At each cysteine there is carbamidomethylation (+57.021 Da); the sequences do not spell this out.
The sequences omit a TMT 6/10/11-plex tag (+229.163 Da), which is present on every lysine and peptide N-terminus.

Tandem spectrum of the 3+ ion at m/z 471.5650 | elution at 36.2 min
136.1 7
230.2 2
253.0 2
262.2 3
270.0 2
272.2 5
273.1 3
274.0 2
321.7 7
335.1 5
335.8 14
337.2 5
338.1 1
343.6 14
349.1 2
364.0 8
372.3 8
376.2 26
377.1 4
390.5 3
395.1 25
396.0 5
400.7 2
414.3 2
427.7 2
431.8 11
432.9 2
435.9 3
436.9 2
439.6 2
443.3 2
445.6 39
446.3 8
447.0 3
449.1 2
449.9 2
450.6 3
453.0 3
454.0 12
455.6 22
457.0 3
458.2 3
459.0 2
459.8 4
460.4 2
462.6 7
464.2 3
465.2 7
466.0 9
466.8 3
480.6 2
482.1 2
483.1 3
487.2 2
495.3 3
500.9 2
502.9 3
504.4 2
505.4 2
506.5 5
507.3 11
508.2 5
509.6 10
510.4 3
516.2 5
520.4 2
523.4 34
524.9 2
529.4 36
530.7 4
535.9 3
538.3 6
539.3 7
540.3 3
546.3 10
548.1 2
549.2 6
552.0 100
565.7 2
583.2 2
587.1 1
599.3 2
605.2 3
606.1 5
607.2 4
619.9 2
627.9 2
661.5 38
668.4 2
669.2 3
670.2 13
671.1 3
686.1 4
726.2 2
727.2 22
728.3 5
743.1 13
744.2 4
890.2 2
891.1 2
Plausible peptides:
  NYYGYQGYR (0.99)
Calculated monoisotopic mass: 1411.6724 Da
Mass error: +0.6 ppm
Intensity explained: 40%
Bond coverage: 5 of 8
Organism: Mus musculus
Order not fixed by the main ion series: N1-Y2, G7-R9
Fragment ions:
- Imm-Y, 136.1
- b3(2+), 335.8
- y5(2+), 343.6
- b4(2+), 364.0
- y6(2+), 372.3
- y3, 395.1
- y3 M+1, 396.0
- b5(2+), 445.6
- y7(2+), 454.0
- b2, 507.3
- b2 M+1, 508.2
- b6(2+), 509.6
- y4, 523.4
- b7-H2O(2+), 529.4
- b3, 670.2
- b3 M+1, 671.1
- y5, 686.1
- b4, 727.2
- b4 M+1, 728.3
- y6, 743.1
- y6 M+1, 744.2
- b5, 890.2

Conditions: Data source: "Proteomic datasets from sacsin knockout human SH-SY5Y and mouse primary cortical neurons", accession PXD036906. Species of origin: Mus musculus. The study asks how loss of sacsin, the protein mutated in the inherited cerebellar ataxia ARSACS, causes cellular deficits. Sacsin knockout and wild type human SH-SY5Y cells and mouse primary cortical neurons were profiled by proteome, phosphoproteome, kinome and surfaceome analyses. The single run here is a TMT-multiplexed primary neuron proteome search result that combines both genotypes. The digest was prepared with trypsin. Fragmentation | CID. Expect fragment mass errors of up to 0.5 m/z.